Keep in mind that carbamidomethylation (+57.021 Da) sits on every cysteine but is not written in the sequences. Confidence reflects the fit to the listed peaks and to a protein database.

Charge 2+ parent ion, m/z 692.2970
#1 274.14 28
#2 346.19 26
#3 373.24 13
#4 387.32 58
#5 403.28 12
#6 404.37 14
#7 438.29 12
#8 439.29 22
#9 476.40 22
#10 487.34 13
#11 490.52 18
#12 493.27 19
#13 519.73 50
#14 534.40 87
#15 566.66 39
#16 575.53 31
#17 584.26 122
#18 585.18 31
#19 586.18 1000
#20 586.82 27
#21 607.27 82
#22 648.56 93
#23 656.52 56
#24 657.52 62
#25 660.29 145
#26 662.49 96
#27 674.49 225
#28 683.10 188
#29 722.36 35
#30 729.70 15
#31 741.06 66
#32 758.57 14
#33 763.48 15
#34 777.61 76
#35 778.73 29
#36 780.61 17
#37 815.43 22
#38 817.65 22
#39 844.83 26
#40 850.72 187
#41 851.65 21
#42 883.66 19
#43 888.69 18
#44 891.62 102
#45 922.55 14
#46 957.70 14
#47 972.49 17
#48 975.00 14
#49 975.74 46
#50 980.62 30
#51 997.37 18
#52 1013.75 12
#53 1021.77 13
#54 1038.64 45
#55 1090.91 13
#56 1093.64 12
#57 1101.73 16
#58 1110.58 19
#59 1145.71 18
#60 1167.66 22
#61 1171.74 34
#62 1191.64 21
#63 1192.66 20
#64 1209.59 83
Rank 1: SEEM[Oxidation]NDQM[Oxidation]LVR
Probability: 99%
Chemical formula: C53H90N16O23S2 | Monoisotopic mass: 1382.5806 Da | Matched intensity: 29% | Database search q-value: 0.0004 | Residues the ladder does not order: S1-E2, L9-V10
Ion assignments: {"346.19": "b3", "387.32": "y3", "534.40": "y4", "584.26": "y9++", "607.27": "b5", "662.49": "y5", "683.10": "prec-H2O++", "722.36": "b6", "777.61": "y6", "778.73": "y6 iso1", "891.62": "y7", "1038.64": "y8", "1167.66": "y9", "1191.64": "b10-H2O", "1209.59": "b10"}

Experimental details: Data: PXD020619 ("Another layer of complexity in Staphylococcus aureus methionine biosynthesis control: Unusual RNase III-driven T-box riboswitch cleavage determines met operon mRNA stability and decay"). Taxon: Staphylococcus aureus subsp. aureus str. Newman. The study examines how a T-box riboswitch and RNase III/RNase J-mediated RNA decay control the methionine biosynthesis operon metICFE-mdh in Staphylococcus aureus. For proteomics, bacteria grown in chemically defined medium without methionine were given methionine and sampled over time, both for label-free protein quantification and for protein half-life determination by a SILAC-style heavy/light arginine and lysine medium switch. Conditions of this sample: strain: Newman; material: cells; medium: chemically defined medium without methionine; treatment: methionine addition after methionine deprivation; dose: 10 mM methionine. Digestion: trypsin. Low-resolution MS/MS; allow 0.5 m/z on fragment masses.